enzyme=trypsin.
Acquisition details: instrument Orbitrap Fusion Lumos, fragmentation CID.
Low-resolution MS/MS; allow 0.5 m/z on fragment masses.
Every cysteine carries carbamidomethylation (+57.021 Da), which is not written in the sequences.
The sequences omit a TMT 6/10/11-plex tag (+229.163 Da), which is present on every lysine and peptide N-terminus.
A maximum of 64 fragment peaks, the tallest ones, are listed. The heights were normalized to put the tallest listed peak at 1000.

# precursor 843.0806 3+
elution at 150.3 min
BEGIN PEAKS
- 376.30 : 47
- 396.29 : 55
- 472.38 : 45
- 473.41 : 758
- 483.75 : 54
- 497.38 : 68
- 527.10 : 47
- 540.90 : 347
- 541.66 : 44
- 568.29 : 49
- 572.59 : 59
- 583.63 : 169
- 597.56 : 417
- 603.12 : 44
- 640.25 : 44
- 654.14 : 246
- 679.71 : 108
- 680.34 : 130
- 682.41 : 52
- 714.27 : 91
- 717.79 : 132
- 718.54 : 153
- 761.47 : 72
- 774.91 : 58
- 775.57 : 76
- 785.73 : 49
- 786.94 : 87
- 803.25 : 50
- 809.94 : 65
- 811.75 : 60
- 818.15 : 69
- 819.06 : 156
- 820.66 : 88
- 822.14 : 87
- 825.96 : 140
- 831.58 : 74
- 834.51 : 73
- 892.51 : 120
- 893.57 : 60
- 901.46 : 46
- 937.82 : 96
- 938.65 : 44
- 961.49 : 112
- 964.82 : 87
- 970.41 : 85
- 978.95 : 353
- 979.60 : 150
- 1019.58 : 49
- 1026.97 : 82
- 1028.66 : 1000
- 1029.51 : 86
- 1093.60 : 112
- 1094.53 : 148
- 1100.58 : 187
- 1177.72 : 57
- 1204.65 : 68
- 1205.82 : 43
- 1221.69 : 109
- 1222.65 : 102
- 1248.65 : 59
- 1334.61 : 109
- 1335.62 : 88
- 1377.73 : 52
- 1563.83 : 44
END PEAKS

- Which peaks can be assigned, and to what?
  718.54 y6
892.51 y8 +SS
979.60 y9 +S
1093.60 y10 +N
1221.69 y11 +Q
1334.61 y12 +L
682.41 b3 +YCE
483.75 b5++ +HF
540.90 b6++ +N
597.56 b7++ +I
654.14 b8++ +L
717.79 b9++ +Q
774.91 b10++ +N
970.41 b14++
1026.97 b15++ +L
1204.65 y11-NH3
978.95 y17-H2O++
893.57 y8 13C
1205.82 y11-NH3 13C
1222.65 y11 13C
1335.62 y12 13C

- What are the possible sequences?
  YCEHFNILQNSSSELFGPR
Assignment confidence: 99%

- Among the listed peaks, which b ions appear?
  b3, b5, b6, b7, b8, b9, b10, b14 and b15.

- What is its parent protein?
  Cullin-7 (CUL7, Q14999), residues 1172 to 1190.